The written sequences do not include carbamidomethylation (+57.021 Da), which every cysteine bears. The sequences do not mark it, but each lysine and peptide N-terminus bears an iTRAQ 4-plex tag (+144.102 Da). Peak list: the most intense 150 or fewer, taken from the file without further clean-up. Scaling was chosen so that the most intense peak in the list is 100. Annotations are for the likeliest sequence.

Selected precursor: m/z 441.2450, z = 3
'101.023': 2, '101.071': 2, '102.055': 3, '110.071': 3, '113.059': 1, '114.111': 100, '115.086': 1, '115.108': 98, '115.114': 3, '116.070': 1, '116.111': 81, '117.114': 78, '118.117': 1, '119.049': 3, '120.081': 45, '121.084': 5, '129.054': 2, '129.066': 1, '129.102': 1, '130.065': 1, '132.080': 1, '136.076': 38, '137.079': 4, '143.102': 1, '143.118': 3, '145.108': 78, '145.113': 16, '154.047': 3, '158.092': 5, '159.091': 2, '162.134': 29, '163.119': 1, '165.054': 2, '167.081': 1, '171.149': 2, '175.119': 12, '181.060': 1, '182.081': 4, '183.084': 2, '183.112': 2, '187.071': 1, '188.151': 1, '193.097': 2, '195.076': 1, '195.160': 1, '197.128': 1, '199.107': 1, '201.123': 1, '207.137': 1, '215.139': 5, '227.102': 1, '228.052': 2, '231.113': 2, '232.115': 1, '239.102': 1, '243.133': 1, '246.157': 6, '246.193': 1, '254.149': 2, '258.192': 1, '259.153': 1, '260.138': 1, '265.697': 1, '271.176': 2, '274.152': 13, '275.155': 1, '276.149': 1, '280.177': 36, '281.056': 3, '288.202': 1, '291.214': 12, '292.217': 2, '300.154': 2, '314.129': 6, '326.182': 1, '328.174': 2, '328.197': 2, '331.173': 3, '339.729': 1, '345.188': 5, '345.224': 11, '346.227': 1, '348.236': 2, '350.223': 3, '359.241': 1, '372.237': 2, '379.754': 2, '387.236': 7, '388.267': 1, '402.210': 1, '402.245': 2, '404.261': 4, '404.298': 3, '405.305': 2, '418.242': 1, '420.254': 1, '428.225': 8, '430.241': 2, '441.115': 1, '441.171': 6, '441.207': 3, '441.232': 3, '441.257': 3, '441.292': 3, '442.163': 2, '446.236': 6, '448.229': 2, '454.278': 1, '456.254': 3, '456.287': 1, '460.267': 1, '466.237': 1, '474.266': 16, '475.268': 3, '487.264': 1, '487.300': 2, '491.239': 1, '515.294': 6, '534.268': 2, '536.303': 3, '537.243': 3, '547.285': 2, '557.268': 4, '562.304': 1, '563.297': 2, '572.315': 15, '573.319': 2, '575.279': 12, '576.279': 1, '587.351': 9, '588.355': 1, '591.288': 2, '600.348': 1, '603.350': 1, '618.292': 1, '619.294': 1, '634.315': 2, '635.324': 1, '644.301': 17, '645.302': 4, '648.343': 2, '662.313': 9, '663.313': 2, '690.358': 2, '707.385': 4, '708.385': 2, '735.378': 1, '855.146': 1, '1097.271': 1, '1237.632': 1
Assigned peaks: y1 = 175.119 | y2 = 288.202 | y3 = 345.224 | y4 = 474.266 | y5 = 587.351 | b1 = 274.152 | b2 = 387.236 | b3 = 515.294 | b4 = 572.315 | b5 = 735.378 | y1-NH3 = 158.092 | y2-NH3 = 271.176 | y3-NH3 = 328.197 | y4-H2O = 456.254 | a1 = 246.157 | a2 = 359.241 | a3 = 487.300 | a5 = 707.385 | internal-IEG = 300.154 | Q immonium = 101.071 | E immonium = 102.055 | Y immonium = 136.076 | intact tag = 145.108 | reporter = 114.111 | reporter = 115.108 | reporter = 115.114 | reporter = 116.111 | reporter = 117.114 | reporter+i = 118.117 | Y immonium+i = 137.079 | b1+i = 275.155 | y3+i = 346.227 | y4+i = 475.268 | b4+i = 573.319 | y5+i = 588.355 | a5+i = 708.385
Candidate: ELQGYIEGIR
Chance of being right: 0.99
Competing matches: none found
PTMs: only the fixed ones | Calculated monoisotopic mass: 1320.7160 Da | Precursor error: -2.1 ppm | Share of listed intensity explained: 61% | Protein's organism: Mus musculus | Order taken from the database: none

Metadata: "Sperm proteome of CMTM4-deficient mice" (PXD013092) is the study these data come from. The sample is from Mus musculus. Pooled sperm proteins reduced with DTT, alkylated with iodoacetamide, trypsin digested overnight, iTRAQ labelled; analysed on a Q Exactive. Sample details: material: sperm; itraq mix: Cmtm4 knockout and wild type. Proteolysis: trypsin. The spectra were recorded on Q Exactive.